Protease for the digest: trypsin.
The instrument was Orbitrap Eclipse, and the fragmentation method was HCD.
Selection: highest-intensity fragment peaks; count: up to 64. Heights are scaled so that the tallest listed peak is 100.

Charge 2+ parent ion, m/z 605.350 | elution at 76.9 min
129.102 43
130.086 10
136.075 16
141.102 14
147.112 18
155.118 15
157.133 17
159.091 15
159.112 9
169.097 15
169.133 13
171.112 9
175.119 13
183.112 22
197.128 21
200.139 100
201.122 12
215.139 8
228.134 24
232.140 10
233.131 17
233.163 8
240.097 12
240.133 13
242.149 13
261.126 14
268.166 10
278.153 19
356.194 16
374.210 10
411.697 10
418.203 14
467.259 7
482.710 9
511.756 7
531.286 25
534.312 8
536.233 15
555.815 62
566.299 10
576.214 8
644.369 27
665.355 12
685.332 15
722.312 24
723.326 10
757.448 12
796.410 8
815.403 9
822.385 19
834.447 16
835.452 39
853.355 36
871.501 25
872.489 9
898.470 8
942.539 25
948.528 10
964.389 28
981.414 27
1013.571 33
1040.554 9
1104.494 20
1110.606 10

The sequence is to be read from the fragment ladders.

The 2+ precursor at m/z 605.350 corresponds to a neutral mass of 1208.685 Da.

y series, C-terminal end first, starting from the mass of water plus a proton (19.018):
y1 175.119: +156.101 = R
y2 232.140: +57.021 = G
y? 418.203: +186.063 = a mass that would fit W, or A + D, or E + G
y? 531.286: +113.083 = L/I
y? 644.369: +113.083 = L/I
y? 757.448: +113.079 = L/I
y? 871.501: +114.053 = N
y? 942.539: +71.038 = A
y? 1013.571: +71.032 = A
y? 1110.606: +97.035 = P
Whole peptide (MH+) minus the last y ion: 99.09 = V

b series | from N-terminus | start H+ (1.007):
b2 197.128: +196.121 = a mass that would fit P + V
b3 268.166: +71.038 = A

These singly charged ions give only part of the sequence: VPAANLLL[gap 186.063]GR. Mass does not tell L from I, so L stands for either.

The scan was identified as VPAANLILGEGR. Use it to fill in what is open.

GE weighs 186.064, for the gap of 186.063.
Calculated mass 1208.688 Da; observed 1208.685 Da.

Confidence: 0.99
What each peak is: 169.13 = a2 | 175.12 = y1 | 197.13 = b2 | 232.14 = y2 | 240.13 = int PAA | 268.17 = b3 | 418.20 = y4 | 467.26 = int PAANL | 531.29 = y5 | 555.82 = y11(2+) | 644.37 = y6 | 757.45 = y7 | 871.50 = y8 | 942.54 = y9 | 1013.57 = y10 | 1110.61 = y11
Probably mixed in: NLQMWEEMK/2 at m/z 604.77, with 147.11 = y1 | 228.13 = b2 | 278.15 = y2 | 356.19 = b3 | 536.23 = y4 | 722.31 = y5 | 853.36 = y6 | 981.41 = y7